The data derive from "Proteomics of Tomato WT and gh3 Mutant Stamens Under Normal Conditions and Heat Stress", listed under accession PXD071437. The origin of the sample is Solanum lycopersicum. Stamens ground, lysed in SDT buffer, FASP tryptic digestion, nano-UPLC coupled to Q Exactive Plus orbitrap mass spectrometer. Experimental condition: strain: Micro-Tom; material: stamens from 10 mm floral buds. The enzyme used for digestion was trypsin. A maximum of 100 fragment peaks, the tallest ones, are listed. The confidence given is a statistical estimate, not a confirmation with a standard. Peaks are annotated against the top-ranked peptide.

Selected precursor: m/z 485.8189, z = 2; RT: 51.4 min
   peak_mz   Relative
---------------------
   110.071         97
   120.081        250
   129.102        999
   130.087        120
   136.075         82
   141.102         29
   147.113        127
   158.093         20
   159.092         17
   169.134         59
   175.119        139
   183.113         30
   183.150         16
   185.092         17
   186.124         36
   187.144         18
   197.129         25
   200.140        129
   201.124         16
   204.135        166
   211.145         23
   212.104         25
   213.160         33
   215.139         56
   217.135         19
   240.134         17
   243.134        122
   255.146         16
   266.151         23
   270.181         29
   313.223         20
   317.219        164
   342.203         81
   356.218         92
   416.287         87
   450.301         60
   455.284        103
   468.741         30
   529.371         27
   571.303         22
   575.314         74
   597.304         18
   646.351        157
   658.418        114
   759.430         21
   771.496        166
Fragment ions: 129.102 [y(1)-H2O], 130.087 [y(1)-NH3], 147.113 [y(1)], 183.113 [b(2)-NH3], 186.124 [y(2)-H2O], 200.140 [b(2)], 204.135 [y(2)], 270.181 [internal VLG], 313.223 [b(3)], 317.219 [y(3)], 342.203 [internal EIV], 356.218 [internal IEI], 416.287 [y(4)], 450.301 [y(8)++], 455.284 [internal IEIV], 529.371 [y(5)], 658.418 [y(6)], 771.496 [y(7)]
Sequences that fit:
1. AKIEIVLGK	99%
Modified residues: none
Calculated mass: 969.6223 Da
Precursor error: +1.0 ppm
Intensity explained: 64%
Bonds covered: 8 of 8
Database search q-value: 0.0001
Observed mass: 969.623 Da